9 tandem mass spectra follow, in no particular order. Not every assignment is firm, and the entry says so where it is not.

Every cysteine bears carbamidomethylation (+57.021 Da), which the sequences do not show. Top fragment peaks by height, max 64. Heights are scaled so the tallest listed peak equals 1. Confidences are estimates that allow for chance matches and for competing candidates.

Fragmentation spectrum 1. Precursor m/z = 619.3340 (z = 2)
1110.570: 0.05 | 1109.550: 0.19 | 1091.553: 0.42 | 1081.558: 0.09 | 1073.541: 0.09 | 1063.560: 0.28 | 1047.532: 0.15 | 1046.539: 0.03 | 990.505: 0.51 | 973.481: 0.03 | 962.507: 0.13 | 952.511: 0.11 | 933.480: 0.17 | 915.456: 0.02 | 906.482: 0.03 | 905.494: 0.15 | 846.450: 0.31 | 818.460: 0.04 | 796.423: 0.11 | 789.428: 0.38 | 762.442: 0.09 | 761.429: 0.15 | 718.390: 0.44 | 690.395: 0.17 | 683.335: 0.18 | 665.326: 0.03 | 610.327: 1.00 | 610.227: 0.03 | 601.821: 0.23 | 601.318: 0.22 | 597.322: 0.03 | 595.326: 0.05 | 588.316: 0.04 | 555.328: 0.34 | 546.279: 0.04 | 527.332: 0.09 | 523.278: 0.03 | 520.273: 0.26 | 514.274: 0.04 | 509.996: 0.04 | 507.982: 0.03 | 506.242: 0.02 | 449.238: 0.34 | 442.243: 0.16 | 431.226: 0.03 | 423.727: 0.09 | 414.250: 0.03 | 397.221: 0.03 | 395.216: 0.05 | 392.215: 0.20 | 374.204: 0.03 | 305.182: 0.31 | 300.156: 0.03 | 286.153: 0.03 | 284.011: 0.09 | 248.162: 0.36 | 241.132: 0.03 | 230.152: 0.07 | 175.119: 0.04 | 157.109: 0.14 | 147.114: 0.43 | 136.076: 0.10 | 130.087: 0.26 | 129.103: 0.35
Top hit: REGVLYAGSGTK (99%)
Calculated monoisotopic mass: 1236.6463 Da
Share of listed intensity explained: 82%
Source protein: DNA-binding protein SMUBP-2 (IGHMBP2, P38935)
Residues the ladder does not order: G3-V4
What each peak is:
  147.114 y1
  248.162 y2
  305.182 y3
  392.215 y4
  449.238 y5
  520.273 y6
  683.335 y7
  796.423 y8
  952.511 y10
  1081.558 y11
  286.153 b2
  442.243 b4
  555.328 b5
  718.390 b6
  789.428 b7
  395.216 b7++
  846.450 b8
  423.727 b8++
  933.480 b9
  990.505 b10
  1091.553 b11
  546.279 b11++
  129.103 y1-H2O
  130.087 y1-NH3
  230.152 y2-H2O
  374.204 y4-H2O
  431.226 y5-H2O
  665.326 y7-H2O
  973.481 b10-NH3
  1073.541 b11-H2O
  414.250 a4
  527.332 a5
  690.395 a6
  761.429 a7
  818.460 a8
  962.507 a10
  1063.560 a11
  610.327 p-H2O++
  136.076 imm(Y)

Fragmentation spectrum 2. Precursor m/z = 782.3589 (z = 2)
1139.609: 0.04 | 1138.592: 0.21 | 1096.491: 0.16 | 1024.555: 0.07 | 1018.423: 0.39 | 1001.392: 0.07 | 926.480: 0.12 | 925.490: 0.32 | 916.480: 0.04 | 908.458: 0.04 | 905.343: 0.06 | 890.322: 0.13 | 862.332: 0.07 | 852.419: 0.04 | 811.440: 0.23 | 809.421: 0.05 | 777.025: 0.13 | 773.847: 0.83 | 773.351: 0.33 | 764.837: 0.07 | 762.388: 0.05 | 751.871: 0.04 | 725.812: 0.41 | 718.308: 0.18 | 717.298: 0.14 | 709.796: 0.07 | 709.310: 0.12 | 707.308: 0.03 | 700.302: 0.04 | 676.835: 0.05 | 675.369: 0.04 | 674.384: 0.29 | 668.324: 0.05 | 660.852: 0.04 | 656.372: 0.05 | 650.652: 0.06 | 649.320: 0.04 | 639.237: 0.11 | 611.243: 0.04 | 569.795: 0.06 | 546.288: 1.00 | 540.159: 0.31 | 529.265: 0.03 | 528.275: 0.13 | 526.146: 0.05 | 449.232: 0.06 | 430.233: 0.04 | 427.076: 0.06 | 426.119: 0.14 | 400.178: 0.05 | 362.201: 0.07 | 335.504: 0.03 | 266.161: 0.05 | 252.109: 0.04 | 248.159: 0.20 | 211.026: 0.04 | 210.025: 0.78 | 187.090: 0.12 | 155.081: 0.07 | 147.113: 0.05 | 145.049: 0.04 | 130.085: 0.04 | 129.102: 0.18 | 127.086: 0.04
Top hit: YTCN(deam)VNHKPSNTK (75%); YTCNVNHKPSNTK isolated at M+1 (15%)
Source protein: Immunoglobulin heavy constant gamma 3 (IGHG3, P01860)
What each peak is for the first candidate:
  147.113 y1
  248.159 y2
  362.201 y3
  449.232 y4
  546.288 y5
  674.384 y6
  811.440 y7
  925.490 y8
  1024.555 y9
  639.237 b5
  1018.423 b8
  709.310 b12++
  129.102 y1-H2O
  130.085 y1-NH3
  528.275 y5-H2O
  529.265 y5-NH3
  656.372 y6-H2O
  908.458 y8-NH3
  700.302 b12-H2O++
  773.351 p-H2O++
  773.847 p-NH3++
  252.109 int. NH
  266.161 int. HK

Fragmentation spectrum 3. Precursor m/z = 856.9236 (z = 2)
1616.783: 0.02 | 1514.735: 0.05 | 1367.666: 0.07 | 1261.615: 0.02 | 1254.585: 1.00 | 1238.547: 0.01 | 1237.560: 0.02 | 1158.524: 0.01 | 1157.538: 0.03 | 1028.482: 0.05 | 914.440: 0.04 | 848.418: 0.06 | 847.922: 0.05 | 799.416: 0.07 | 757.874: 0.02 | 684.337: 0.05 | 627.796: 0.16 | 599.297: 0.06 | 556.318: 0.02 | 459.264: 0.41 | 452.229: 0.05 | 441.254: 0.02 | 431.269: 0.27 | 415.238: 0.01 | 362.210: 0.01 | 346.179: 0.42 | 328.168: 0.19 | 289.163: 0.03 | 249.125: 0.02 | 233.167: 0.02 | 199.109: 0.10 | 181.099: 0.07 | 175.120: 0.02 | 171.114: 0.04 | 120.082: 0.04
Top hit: PTFLPENDSLFYNR (99%)
Calculated monoisotopic mass: 1711.8206 Da
Share of listed intensity explained: 98%
Source protein: Calpain-6 (CAPN6, Q9Y6Q1)
Residues the ladder does not order: P1-T2, N7-D8, S9-L10
What each peak is:
  175.120 y1
  289.163 y2
  452.229 y3
  599.297 y4
  799.416 y6
  1028.482 y8
  1157.538 y9
  1254.585 y10
  627.796 y10++
  1367.666 y11
  684.337 y11++
  1514.735 y12
  757.874 y12++
  199.109 b2
  346.179 b3
  459.264 b4
  556.318 b5
  914.440 b8
  1261.615 b11
  1237.560 y10-NH3
  181.099 b2-H2O
  328.168 b3-H2O
  441.254 b4-H2O
  171.114 a2
  431.269 a4
  847.922 p-H2O++
  848.418 p-NH3++
  249.125 int. TF
  362.210 int. TFL
  120.082 imm(F)

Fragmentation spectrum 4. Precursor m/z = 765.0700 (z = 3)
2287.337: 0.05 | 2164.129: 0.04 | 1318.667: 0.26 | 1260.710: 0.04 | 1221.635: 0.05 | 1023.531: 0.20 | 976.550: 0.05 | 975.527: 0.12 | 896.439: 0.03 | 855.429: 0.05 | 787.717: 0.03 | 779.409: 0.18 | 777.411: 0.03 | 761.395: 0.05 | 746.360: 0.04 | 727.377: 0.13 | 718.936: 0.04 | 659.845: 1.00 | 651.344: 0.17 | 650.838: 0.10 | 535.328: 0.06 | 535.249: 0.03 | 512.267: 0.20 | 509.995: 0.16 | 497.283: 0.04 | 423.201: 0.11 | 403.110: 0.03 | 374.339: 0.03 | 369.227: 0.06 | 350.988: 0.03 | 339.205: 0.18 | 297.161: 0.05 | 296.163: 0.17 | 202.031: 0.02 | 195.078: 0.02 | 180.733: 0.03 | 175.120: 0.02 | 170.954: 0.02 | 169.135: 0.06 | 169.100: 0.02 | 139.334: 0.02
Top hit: GTGGPAPLQPVPPTPAQTEQPPR (90%)
Calculated monoisotopic mass: 2292.1862 Da
Share of listed intensity explained: 79%
Source protein: DNA-binding protein SMUBP-2 (IGHMBP2, P38935)
Residues the ladder does not order: G1-L8, P10-V11, P13-T14, P15-A16, T18-E19
What each peak is:
  175.120 y1
  369.227 y3
  497.283 y4
  727.377 y6
  855.429 y7
  1023.531 y9
  512.267 y9++
  1221.635 y11
  1318.667 y12
  659.845 y12++
  651.344 b8
  779.409 b9
  975.527 b11
  650.838 y12-H2O++
  423.201 b6-H2O
  761.395 b9-H2O
  169.100 int. PA
  296.163 int. PPT
  339.205 int. PLQ
  535.328 int. PLQPV

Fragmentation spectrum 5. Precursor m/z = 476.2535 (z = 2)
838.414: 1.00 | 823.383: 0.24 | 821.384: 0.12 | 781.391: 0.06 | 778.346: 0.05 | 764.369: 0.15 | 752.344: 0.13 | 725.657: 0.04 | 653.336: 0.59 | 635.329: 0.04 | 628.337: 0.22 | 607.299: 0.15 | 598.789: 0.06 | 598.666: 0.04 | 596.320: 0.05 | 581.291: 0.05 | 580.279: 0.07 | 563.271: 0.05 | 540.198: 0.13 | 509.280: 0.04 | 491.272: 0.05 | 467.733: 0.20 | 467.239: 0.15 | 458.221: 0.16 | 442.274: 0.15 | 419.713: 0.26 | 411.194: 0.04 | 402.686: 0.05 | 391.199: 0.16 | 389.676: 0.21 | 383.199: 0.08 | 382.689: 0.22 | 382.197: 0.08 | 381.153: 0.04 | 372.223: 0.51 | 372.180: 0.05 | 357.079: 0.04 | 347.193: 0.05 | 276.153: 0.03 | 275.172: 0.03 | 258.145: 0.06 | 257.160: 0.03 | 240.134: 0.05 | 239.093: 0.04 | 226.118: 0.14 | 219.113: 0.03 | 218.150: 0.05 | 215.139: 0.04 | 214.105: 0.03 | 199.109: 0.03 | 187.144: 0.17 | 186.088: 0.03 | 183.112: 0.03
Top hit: IGQGSHPQK (99%)
Calculated monoisotopic mass: 950.4934 Da
Share of listed intensity explained: 60%
Source protein: Filamin-B (FLNB, O75369)
Residues the ladder does not order: Q8-K9
What each peak is:
  275.172 y2
  372.223 y3
  509.280 y4
  596.320 y5
  653.336 y6
  781.391 y7
  391.199 y7++
  838.414 y8
  419.713 y8++
  580.279 b6
  257.160 y2-H2O
  258.145 y2-NH3
  491.272 y4-H2O
  635.329 y6-H2O
  764.369 y7-NH3
  382.197 y7-H2O++
  382.689 y7-NH3++
  821.384 y8-NH3
  411.194 y8-NH3++
  467.733 p-NH3++
  186.088 int. GQ
  226.118 int. PQ

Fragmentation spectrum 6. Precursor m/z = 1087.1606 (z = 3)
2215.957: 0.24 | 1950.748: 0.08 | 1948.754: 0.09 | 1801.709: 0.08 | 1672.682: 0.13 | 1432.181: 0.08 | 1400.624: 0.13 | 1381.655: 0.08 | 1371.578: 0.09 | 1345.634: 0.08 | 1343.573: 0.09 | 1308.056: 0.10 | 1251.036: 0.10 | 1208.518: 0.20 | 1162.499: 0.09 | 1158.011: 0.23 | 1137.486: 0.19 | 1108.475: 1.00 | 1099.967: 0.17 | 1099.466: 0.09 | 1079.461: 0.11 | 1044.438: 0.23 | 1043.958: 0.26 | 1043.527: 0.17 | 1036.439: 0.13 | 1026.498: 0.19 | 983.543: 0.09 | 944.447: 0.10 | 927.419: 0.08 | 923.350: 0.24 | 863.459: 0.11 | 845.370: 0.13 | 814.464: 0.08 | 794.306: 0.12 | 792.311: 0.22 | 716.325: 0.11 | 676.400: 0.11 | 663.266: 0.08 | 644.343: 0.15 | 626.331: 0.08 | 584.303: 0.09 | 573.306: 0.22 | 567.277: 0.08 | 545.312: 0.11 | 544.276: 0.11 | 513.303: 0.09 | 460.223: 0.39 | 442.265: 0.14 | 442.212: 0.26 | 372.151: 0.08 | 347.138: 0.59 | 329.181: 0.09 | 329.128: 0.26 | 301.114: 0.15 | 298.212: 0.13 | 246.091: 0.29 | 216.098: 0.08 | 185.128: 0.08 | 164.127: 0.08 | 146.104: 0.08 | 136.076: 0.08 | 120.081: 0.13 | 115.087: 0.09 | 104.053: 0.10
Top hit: MNTLLANGEVPGLFEGDEYATLMTQCKEGA (60%); something unlisted (40%)
What each peak is:
  246.091 b2
  347.138 b3
  460.223 b4
  573.306 b5
  644.343 b6
  944.447 b9
  1043.527 b10
  329.128 b3-H2O
  442.212 b4-H2O
  626.331 b6-H2O
  927.419 b9-NH3
  1026.498 b10-NH3
  545.312 a5
  298.212 int. LLA
  301.114 int. NGE
  329.181 int. NTL
  372.151 int. ANGE
  442.265 int. NTLL
  544.276 int. PGLFE
  104.053 imm(M)
  120.081 imm(F)
  136.076 imm(Y)

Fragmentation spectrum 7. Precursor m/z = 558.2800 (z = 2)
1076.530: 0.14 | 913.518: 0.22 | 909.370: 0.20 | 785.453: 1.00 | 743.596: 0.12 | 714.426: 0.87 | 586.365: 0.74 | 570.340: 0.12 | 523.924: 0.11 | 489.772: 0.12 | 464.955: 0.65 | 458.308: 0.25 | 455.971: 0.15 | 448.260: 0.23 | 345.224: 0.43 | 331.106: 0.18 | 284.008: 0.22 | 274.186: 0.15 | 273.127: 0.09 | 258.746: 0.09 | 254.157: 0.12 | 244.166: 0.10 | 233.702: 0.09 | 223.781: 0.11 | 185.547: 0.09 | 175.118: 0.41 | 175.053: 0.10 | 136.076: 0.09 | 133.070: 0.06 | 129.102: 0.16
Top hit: (ac)-CQAQQLAVR (90%)
Calculated monoisotopic mass: 1114.5553 Da
Share of listed intensity explained: 59%
Source protein: Rho GTPase-activating protein SYDE1 (SYDE1, Q6ZW31)
Residues the ladder does not order: none
What each peak is:
  175.118 y1
  274.186 y2
  345.224 y3
  458.308 y4
  586.365 y5
  714.426 y6
  785.453 y7
  913.518 y8
  331.106 b2
  175.053 a1

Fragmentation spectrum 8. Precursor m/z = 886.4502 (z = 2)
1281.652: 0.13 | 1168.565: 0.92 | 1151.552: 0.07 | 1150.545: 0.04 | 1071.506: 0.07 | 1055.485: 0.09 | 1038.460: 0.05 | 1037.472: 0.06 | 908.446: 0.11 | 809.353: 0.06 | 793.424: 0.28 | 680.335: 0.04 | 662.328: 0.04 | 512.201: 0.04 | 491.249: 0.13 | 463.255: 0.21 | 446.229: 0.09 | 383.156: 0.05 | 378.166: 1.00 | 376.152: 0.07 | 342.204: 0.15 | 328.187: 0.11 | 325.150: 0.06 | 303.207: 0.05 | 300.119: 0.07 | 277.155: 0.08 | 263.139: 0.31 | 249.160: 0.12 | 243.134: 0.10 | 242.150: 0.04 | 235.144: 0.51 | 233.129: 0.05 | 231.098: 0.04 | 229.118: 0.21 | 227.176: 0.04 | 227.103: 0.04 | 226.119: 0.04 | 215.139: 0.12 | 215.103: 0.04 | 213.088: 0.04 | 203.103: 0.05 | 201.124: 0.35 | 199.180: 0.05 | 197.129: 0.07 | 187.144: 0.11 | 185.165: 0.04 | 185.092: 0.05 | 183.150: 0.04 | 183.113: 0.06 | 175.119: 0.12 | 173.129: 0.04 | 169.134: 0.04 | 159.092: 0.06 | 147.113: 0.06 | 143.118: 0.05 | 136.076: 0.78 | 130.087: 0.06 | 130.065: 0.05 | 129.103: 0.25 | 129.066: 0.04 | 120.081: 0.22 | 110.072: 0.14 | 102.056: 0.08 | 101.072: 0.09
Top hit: YVDILPYDYNRVEL (99%)
Calculated monoisotopic mass: 1770.8829 Da
Share of listed intensity explained: 67%
Source protein: Receptor-type tyrosine-protein phosphatase C (PTPRC, P08575)
Residues the ladder does not order: Y1-V2, Y9-L14
What each peak is:
  793.424 y6
  908.446 y7
  1071.506 y8
  1168.565 y9
  1281.652 y10
  263.139 b2
  378.166 b3
  491.249 b4
  243.134 y2-H2O
  342.204 y3-H2O
  1150.545 y9-H2O
  1151.552 y9-NH3
  235.144 a2
  463.255 a4
  199.180 int. IL-CO
  201.124 int. DI-CO
  215.103 int. VD
  227.176 int. IL
  229.118 int. DI
  328.187 int. VDI
  376.152 int. PYD
  809.353 int. PYDYNR
  102.056 imm(E)
  136.076 imm(Y)

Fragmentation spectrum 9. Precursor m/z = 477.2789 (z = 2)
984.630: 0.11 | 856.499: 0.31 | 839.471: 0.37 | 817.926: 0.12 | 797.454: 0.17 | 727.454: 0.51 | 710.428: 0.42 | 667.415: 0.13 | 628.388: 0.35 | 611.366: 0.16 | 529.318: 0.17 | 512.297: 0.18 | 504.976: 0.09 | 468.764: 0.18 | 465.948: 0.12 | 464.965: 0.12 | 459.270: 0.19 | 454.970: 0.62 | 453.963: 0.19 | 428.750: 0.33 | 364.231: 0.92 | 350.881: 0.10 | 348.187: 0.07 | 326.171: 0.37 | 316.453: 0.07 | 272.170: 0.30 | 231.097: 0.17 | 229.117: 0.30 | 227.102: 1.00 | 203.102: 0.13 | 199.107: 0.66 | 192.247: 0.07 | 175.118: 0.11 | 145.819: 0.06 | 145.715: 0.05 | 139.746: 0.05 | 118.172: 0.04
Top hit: PEVVTRPR (99%)
Calculated monoisotopic mass: 952.5454 Da
Share of listed intensity explained: 71%
Source protein: Rho GTPase-activating protein SYDE1 (SYDE1, Q6ZW31)
Residues the ladder does not order: T5-R6
What each peak is:
  175.118 y1
  272.170 y2
  529.318 y4
  628.388 y5
  727.454 y6
  364.231 y6++
  856.499 y7
  428.750 y7++
  227.102 b2
  326.171 b3
  512.297 y4-NH3
  611.366 y5-NH3
  710.428 y6-NH3
  839.471 y7-NH3
  199.107 a2
  468.764 p-NH3++
  229.117 int. EV

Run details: The sample derives from Homo sapiens. Fragmentation | HCD.